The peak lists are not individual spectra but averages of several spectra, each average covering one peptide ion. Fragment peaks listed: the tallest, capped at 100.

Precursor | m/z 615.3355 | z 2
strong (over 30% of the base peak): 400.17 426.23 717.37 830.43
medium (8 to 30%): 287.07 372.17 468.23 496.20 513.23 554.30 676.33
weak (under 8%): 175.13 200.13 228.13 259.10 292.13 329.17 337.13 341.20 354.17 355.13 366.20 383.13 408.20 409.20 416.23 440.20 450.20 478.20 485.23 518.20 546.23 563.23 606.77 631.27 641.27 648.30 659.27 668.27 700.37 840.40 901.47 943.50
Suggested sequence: GDNLIYKPPGR (very strong, 99%)
PTMs: none; Formula: C55H88N16O16; Calculated monoisotopic mass: 1228.6564 Da; Explained intensity: 87%
Fragment assignments: 717.37: y6, 426.23: y4, 830.43: y7, 400.17: b4, 554.30: y5, 372.17: a4, 287.07: b3, 513.23: b5, 496.20: b5-NH3, 676.33: b6, 485.23: a5, 659.27: b6-NH3, 409.20: y4-NH3, 943.50: y8, 329.17: y3, 383.13: b4-NH3, 700.37: y6-NH3, 648.30: a6, 408.20: y4-H2O, 901.47: b8, 175.13: y1, 259.10: a3

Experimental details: Origin (species): Rattus norvegicus. Fragmentation was carried out by CID. Fragment tolerance: 0.5 m/z.